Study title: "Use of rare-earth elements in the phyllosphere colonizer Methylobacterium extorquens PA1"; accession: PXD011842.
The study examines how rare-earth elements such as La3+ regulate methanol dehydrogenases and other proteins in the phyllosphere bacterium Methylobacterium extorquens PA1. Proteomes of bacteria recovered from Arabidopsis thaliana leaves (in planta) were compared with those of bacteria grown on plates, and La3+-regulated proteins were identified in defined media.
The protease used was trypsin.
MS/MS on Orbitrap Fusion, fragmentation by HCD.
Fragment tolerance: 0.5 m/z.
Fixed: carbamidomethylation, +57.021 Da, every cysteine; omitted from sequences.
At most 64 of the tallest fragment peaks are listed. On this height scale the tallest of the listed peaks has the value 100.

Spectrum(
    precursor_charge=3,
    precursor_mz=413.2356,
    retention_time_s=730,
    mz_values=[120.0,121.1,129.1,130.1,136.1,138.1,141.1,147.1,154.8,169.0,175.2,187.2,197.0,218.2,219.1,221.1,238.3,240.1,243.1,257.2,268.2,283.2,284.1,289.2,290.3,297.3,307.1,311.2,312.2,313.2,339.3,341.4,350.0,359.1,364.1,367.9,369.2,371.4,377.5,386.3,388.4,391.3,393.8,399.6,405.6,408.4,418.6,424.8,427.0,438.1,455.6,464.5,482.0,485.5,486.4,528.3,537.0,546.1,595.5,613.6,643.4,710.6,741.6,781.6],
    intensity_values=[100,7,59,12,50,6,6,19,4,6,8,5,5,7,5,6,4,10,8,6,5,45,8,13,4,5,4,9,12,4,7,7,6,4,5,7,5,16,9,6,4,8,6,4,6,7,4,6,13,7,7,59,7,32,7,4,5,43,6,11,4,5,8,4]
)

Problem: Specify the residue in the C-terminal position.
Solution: Lysine (K).

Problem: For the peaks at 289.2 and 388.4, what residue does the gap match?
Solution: It works out to 99.2, which fits valine (V) (residue mass 99.1).

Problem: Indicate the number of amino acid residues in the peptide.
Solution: 11 residues long.

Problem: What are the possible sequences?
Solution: FYGEKKPVAAK
Reliability: very strong, 99%

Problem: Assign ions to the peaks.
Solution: y1 = 147.1, y2 = 218.2, y3 = 289.2, y4 = 388.4, y5 = 485.5, y6 = 613.6, y7 = 741.6, y7^2 = 371.4, y9^2 = 464.5, y10^2 = 546.1, b2 = 311.2, b6^2 = 377.5, y1-H2O = 129.1, y8-H2O^2 = 427.0, a2 = 283.2, F immonium = 120.0, Y immonium = 136.1, y5 isotope = 486.4

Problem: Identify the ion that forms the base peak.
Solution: Peak m/z 120.0 -> F immonium: the immonium ion of phenylalanine.